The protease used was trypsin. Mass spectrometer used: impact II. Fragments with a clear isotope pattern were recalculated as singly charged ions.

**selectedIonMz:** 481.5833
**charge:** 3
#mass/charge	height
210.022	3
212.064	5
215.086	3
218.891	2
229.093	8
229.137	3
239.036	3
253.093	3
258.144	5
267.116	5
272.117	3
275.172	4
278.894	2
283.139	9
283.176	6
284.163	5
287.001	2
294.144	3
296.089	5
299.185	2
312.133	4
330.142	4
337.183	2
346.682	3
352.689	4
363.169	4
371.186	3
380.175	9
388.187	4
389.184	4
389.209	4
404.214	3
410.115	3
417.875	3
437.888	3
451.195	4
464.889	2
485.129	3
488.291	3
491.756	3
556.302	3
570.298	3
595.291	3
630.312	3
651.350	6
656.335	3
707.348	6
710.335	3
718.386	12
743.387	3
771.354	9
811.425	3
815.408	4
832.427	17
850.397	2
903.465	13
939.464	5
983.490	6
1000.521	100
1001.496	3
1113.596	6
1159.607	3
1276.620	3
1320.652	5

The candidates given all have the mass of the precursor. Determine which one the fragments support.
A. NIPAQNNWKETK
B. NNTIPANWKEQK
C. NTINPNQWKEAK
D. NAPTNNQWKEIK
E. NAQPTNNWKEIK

Which one? B, NNTIPANWKEQK.

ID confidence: near certain, 99%
Ions assigned: 212.064: b2-NH3 | 229.093: b2 | 258.144: y2-NH3 | 275.172: y2 | 283.139: PAN internal | 312.133: b3-H2O | 330.142: b3 | 404.214: y3 | 491.756: y8-H2O^2 | 656.335: y11-NH3^2 | 707.348: b7-H2O | 718.386: y5 | 815.408: y6-NH3 | 832.427: y6 | 903.465: y7 | 983.490: y8-NH3 | 1000.521: y8 | 1113.596: y9